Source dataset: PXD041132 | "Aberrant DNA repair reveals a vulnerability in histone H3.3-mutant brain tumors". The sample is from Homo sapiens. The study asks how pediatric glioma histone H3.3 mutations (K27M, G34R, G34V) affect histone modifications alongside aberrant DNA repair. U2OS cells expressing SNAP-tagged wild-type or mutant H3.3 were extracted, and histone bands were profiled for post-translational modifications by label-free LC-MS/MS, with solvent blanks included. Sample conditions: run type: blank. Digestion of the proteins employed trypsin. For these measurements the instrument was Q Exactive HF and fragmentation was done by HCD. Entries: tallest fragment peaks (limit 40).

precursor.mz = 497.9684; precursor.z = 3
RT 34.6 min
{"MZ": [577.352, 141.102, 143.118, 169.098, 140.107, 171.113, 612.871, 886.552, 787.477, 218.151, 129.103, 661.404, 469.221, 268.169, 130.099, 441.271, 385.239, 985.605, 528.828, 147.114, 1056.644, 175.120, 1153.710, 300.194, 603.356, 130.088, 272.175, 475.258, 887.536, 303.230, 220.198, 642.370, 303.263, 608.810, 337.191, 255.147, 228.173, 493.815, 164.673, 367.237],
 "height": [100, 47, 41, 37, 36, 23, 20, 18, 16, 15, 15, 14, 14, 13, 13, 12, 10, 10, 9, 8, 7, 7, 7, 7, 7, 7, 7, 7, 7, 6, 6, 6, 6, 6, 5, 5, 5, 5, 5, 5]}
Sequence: VAPAPAVVK[Propionyl]KQEAK (prob. 80%) / VAPAPAVVKK[Propionyl]QEAK (prob. 10%)
The doubt is over which residue is modified.
Taxon: Homo sapiens | Observed mass: 1490.883 Da
Ion assignments, taking the likeliest candidate: 129.10 is y1-18, 130.09 is y1-17, 141.10 is internal AP-28, 143.12 is a2, 147.11 is y1, 169.10 is internal AP, 171.11 is b2, 218.15 is y2, 268.17 is b3, 337.19 is internal APAP, 367.24 is internal PAVV, 385.24 is y6-18^2+, 441.27 is y12^3+, 475.26 is y4, 528.83 is y9^2+, 577.35 is y10^2+, 603.36 is y5, 612.87 is y11^2+, 661.40 is y12^2+, 787.48 is y6, 886.55 is y7, 985.61 is y8, 1056.64 is y9, 1153.71 is y10